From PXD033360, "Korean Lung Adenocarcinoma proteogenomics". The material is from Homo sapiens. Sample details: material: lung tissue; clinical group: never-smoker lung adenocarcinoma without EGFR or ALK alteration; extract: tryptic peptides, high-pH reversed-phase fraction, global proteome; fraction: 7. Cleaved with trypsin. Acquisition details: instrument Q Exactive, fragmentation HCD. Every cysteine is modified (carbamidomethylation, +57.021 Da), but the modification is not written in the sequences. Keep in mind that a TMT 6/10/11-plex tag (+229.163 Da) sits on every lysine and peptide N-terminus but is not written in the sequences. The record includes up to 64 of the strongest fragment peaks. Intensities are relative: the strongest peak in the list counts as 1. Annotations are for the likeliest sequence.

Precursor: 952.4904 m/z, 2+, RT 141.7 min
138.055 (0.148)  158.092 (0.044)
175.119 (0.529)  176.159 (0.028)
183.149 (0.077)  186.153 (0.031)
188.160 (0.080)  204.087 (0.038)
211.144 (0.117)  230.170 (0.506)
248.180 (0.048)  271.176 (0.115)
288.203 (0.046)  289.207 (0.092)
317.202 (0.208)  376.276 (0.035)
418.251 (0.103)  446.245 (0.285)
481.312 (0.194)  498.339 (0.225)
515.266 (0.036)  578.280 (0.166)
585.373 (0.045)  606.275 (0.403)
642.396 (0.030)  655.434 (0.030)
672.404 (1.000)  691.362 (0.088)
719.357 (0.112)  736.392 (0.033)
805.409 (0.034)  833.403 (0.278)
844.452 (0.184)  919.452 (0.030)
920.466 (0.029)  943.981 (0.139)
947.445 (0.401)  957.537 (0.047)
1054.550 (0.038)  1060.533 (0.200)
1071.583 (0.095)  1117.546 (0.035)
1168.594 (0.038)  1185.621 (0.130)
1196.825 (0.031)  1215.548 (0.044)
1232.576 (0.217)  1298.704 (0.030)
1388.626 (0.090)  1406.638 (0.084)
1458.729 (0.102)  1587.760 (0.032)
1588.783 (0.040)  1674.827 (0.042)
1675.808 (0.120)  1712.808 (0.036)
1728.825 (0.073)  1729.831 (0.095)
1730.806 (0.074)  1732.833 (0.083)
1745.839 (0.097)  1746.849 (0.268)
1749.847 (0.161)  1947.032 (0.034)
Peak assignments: 175.119 y(1), 288.203 y(2), 498.339 y(4), 585.373 y(5), 672.404 y(6), 844.452 y(8), 957.537 y(9), 1071.583 y(10), 1185.621 y(11), 1298.704 y(12), 1458.729 y(13), 317.202 b(1), 446.245 b(2), 606.275 b(3), 719.357 b(4), 833.403 b(5), 947.445 b(6), 1060.533 b(7), 1117.546 b(8), 1232.576 b(9), 1406.638 b(11), 158.092 y(1)-NH3, 271.176 y(2)-NH3, 481.312 y(4)-NH3, 1054.550 y(10)-NH3, 1168.594 y(11)-NH3, 1215.548 b(9)-NH3, 1388.626 b(11)-H2O, 289.207 a(1), 418.251 a(2), 578.280 a(3), 691.362 a(4), 805.409 a(5), 919.452 a(6), 943.981 precursor-NH3²⁺, 183.149 int. PL-CO, 211.144 int. PL, 230.170 tag ion
Call: SECLNNIGDSSPLIR, almost certain
Mods: only the fixed ones | Matched intensity: 79% | Bonds covered: 13 of 14 | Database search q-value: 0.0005 | Protein: Transportin-1 (TNPO1, Q92973) | Position in protein: 101-115 | Protein's organism: Homo sapiens | Precursor neutral mass: 1902.966 Da